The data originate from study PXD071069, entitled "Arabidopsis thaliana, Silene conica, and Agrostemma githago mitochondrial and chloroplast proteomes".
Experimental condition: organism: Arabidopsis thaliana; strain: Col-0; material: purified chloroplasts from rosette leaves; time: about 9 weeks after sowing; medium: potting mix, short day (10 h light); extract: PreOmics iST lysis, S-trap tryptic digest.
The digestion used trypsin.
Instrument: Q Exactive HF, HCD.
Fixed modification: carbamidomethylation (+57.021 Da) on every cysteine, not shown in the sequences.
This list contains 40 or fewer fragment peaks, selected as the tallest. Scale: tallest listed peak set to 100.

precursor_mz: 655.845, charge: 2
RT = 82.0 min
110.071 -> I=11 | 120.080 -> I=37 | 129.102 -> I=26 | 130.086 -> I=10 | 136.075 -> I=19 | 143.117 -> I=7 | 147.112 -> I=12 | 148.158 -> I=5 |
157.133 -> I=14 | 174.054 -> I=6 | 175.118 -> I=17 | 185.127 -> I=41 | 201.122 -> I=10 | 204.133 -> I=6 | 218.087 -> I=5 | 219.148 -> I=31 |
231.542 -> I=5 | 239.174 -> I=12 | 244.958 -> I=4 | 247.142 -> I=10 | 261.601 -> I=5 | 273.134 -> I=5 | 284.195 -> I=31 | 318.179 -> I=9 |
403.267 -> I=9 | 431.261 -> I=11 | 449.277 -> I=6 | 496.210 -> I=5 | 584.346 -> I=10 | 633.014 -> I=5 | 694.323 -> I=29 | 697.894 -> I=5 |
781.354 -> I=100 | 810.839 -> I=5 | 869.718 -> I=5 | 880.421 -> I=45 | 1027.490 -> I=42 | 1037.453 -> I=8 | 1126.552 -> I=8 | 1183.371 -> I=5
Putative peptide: LAVFVSGGGSNFR
Posterior probability: 99%
Next best: none in contention
Modifications: none
Chemical formula: C59H91N17O17
Matched intensity: 68%
Bond coverage: 6 of 12
Precursor neutral mass: 1309.675 Da
Stretches of unproven order: L1-A2, G7-F12
Ion assignments:
* 120.08 = immonium F
* 157.13 = a2
* 175.12 = y1
* 185.13 = b2
* 219.15 = VF-CO internal
* 247.14 = VF internal
* 284.20 = b3
* 318.18 = AVF internal
* 403.27 = a4
* 431.26 = b4
* 694.32 = y7
* 781.35 = y8
* 880.42 = y9
* 1027.49 = y10
* 1126.55 = y11